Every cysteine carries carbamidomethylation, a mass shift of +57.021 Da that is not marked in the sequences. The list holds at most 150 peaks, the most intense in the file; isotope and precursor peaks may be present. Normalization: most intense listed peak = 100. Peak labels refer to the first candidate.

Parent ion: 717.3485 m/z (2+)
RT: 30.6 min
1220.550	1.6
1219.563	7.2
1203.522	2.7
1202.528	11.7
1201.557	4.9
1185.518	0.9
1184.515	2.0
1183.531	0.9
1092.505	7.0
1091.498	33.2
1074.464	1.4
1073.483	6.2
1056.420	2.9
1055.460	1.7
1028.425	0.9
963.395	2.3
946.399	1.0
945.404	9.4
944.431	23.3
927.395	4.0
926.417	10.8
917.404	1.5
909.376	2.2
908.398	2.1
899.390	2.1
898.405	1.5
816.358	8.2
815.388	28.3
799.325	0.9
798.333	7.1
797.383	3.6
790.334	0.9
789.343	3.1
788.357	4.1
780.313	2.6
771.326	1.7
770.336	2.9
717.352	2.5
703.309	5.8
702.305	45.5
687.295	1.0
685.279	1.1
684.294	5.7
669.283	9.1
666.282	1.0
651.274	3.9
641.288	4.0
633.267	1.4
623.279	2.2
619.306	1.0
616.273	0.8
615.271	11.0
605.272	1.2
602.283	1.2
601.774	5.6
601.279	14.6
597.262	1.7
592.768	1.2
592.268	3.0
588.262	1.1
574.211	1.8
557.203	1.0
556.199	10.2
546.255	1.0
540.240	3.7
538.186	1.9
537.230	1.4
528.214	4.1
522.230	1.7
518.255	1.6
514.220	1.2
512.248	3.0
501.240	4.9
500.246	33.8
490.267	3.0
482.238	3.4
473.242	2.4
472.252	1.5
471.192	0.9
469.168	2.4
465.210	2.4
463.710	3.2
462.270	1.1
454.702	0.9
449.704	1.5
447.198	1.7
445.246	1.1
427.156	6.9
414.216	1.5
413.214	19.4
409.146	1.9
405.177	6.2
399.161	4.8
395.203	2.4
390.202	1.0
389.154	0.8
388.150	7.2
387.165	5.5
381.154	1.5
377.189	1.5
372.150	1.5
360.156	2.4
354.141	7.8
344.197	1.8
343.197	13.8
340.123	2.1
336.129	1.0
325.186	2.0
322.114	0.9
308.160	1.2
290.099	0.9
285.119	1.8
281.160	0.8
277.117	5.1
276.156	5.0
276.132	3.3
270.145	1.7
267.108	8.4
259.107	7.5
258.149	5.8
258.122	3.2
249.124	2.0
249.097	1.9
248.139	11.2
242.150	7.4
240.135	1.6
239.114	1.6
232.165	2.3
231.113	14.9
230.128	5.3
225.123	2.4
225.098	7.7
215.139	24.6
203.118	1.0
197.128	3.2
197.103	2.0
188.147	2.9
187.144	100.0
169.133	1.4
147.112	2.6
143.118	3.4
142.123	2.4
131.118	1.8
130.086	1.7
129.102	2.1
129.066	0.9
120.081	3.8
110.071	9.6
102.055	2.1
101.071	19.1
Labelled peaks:
- y1 +K, 147.11
- y2 +E, 276.16
- y3 +H, 413.21
- y4 +S, 500.25
- y5 +D, 615.27
- y6 +S, 702.31
- y7 +I, 815.39
- y8 +E, 944.43
- y9 +F, 1091.50
- y9^2, 546.26
- y10 +Q, 1219.56
- b2 +TL, 215.14
- b3 +Q, 343.20
- b4 +F, 490.27
- b5 +E, 619.31
- y1-H2O, 129.10
- y1-NH3, 130.09
- y3-H2O, 395.20
- y4-H2O, 482.24
- y5-H2O, 597.26
- y6-H2O, 684.29
- y6-NH3, 685.28
- y7-H2O, 797.38
- y8-H2O, 926.42
- y8-H2O^2, 463.71
- y9-H2O, 1073.48
- y9-NH3, 1074.46
- y10-H2O, 1201.56
- y10-NH3, 1202.53
- y10-H2O^2, 601.28
- b2-H2O, 197.13
- b3-H2O, 325.19
- b4-H2O, 472.25
- b4-NH3, 473.24
- a2, 187.14
- a4, 462.27
- p^2, 717.35
- SH-CO internal, 197.10
- SH internal, 225.10
- HE-CO internal, 239.11
- LQ internal, 242.15
- QF-CO internal, 248.14
- HE-H2O internal, 249.10
- FE-CO internal, 249.12
- FE-H2O internal, 259.11
- HE internal, 267.11
- QF internal, 276.13
- FE internal, 277.12
- SDS internal, 290.10
- DSH-H2O internal, 322.11
- SHE-H2O internal, 336.13
- DSH internal, 340.12
- SHE internal, 354.14
- QFE-H2O internal, 387.17
- FEI internal, 390.20
- QFE internal, 405.18
- SDSH internal, 427.16
- DSHE internal, 469.17
- imm Q, 101.07
- imm E, 102.06
- imm H, 110.07
- imm F, 120.08
- a2 isotope, 188.15
- b3 isotope, 344.20
- y3 isotope, 414.22
- y5 isotope, 616.27
- y6 isotope, 703.31
- y9 isotope, 1092.51
- y10-NH3 isotope, 1203.52
Ranking: {"TLQFEISDSHEK": "99%"}
PTMs: none
Chemical formula: C62H96N16O23
Theoretical neutral mass: 1432.6834 Da
Precursor error: -0.7 ppm
Share of listed intensity explained: 73%
Bonds covered: 10 of 11
Precursor neutral mass: 1432.682 Da
Order taken from the database: T1-L2

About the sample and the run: Sample conditions: run type: standard. Peptides were fragmented with HCD. The sample consists of synthetic peptides.